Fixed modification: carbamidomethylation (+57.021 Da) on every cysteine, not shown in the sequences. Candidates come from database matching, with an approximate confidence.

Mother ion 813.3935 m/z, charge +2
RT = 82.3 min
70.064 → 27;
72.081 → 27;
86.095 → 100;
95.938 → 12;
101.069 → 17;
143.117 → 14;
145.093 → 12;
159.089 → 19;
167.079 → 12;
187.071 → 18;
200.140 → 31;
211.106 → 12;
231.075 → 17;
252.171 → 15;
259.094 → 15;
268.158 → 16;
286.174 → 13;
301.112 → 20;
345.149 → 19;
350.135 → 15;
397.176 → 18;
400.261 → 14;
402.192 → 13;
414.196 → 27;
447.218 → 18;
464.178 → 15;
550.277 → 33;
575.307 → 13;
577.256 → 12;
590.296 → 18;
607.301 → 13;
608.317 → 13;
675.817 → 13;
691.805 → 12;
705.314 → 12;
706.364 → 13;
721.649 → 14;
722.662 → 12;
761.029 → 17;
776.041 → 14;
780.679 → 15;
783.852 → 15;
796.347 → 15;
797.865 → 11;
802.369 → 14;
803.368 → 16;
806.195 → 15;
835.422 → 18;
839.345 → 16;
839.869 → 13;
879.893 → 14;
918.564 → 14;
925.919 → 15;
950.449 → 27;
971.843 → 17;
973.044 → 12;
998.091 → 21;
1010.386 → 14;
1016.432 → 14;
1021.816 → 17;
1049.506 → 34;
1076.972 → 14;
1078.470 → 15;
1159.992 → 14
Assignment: INGEYVDEVMMAVR
Estimated confidence: 90%
Modified residues: none
Formula: C69H112N18O23S2
Calculated monoisotopic mass: 1624.7589 Da
Precursor error: +8.3 ppm
Explained intensity: 34%
Bonds covered: 6 of 13
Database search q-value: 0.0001
Taxon: Haloferax mediterranei
Residues the ladder does not order: I1-E4, M10-R14
Ions assigned: 72.081 -> imm(V); 86.095 -> imm(L/I); 200.140 -> a2+; 211.106 -> b2-NH3+; 301.112 -> int(NGE); 350.135 -> int(GEY); 397.176 -> b4-NH3+; 414.196 -> b4+; 464.178 -> int(NGEY); 577.256 -> b5+; 607.301 -> y5+; 706.364 -> y6+; 835.422 -> y7+; 950.449 -> y8+; 1049.506 -> y9+

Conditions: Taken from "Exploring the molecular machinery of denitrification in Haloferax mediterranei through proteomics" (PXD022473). In terms of species, the sample is from Haloferax mediterranei ATCC 33500. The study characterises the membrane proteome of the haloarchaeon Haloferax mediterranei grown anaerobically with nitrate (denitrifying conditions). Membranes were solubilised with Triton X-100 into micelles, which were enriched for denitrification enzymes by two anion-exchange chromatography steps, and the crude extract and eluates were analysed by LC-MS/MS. Sample conditions: strain: R-4 (ATCC 33500); material: membrane fraction (detergent micelles); genotype: wild type; treatment: anaerobic with 50 mM nitrate (denitrifying); time: 6 days anaerobic incubation; medium: 20% salt water with 0.5% yeast extract; extract: Triton X-100 solubilised membrane proteins; method: reversed-phase peptide LC, positive ESI QTOF, Auto MS/MS. Proteolytic enzyme: trypsin. Fragmentation | CID.